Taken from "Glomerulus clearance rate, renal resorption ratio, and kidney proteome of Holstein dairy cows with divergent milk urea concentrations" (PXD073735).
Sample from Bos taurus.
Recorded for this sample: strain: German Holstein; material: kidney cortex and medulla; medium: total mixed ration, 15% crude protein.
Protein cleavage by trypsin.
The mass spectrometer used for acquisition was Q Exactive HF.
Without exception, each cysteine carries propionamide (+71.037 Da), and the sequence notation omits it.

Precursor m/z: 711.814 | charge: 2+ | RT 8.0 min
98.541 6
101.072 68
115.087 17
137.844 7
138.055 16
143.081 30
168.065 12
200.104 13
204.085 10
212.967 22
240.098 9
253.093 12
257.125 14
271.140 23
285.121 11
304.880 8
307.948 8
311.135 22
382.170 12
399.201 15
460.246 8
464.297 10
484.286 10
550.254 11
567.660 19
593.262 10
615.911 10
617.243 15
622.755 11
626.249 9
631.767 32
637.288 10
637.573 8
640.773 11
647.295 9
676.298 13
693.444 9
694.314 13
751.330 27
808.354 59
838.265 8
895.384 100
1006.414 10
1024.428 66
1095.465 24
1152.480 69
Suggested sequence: AAQGAESGGGSNSSSR [99%]
Formula: C52H87N21O26 | Calculated monoisotopic mass: 1421.6131 Da | Matched intensity: 72% | Cleavages seen: 11 of 15 | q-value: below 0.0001 | Source protein: Oxysterol-binding protein (OSBPL10, F1MFD9) | Residues: 4-19 | Species: Bos taurus | Observed mass: 1421.613 Da | Order not fixed by the main ion series: N12-R16
Assigned peaks:
98.541 6 ?
101.072 68 immonium Q
115.087 17 a2
137.844 7 ?
138.055 16 ?
143.081 30 b2
168.065 12 ?
200.104 13 int AQ
204.085 10 ?
212.967 22 ?
240.098 9 ?
253.093 12 ?
257.125 14 int AQG
271.140 23 b3
285.121 11 ?
304.880 8 ?
307.948 8 ?
311.135 22 b4-NH3
382.170 12 b5-NH3
399.201 15 b5
460.246 8 ?
464.297 10 ?
484.286 10 ?
550.254 11 y5
567.660 19 ?
593.262 10 ?
615.911 10 ?
617.243 15 ?
622.755 11 ?
626.249 9 ?
631.767 32 y14-H2O^2+
637.288 10 y6
637.573 8 ?
640.773 11 y14^2+
647.295 9 ?
676.298 13 y15^2+
693.444 9 ?
694.314 13 y7
751.330 27 y8
808.354 59 y9
838.265 8 ?
895.384 100 y10
1006.414 10 y11-H2O
1024.428 66 y11
1095.465 24 y12
1152.480 69 y13